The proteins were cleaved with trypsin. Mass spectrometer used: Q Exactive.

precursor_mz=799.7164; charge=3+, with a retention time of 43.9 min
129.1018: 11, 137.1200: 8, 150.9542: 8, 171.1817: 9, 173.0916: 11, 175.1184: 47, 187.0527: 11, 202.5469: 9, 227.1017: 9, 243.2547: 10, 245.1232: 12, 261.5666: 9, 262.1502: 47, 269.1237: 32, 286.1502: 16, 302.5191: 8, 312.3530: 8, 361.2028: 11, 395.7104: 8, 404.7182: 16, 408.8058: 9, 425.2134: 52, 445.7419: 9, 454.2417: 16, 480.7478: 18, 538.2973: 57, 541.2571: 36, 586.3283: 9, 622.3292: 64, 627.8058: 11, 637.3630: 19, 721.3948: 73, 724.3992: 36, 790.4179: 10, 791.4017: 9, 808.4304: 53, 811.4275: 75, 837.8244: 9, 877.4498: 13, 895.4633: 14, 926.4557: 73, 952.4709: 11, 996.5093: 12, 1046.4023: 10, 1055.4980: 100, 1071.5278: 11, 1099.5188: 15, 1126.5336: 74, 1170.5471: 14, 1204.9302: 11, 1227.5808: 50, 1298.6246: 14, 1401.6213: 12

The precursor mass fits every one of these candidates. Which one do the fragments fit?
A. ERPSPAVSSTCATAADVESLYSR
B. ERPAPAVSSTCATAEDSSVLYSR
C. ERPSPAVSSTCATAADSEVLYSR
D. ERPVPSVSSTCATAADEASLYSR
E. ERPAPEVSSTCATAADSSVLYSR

B, namely ERPAPAVSSTCATAEDSSVLYSR. b and y ions matched in the spectrum: 5 for A, 24 for B, 6 for C, 6 for D and 10 for E.

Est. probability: 98%
Annotation: {"175.12": "y1", "262.15": "y2", "425.21": "y3", "538.30": "y4", "637.36": "y5", "724.40": "y6", "811.43": "y7", "926.46": "y8", "1055.50": "y9", "1126.53": "y10", "1227.58": "y11", "1298.62": "y12", "1401.62": "y13", "286.15": "b2", "454.24": "b4", "622.33": "b6", "721.39": "b7", "361.20": "b7++", "808.43": "b8", "404.72": "b8++", "895.46": "b9", "996.51": "b10", "1099.52": "b11", "1170.55": "b12", "245.12": "y2-NH3", "269.12": "b2-NH3", "790.42": "b8-H2O", "791.40": "b8-NH3", "395.71": "b8-H2O++", "877.45": "b9-H2O", "541.26": "b11-H2O++", "1071.53": "a11", "173.09": "AT internal"}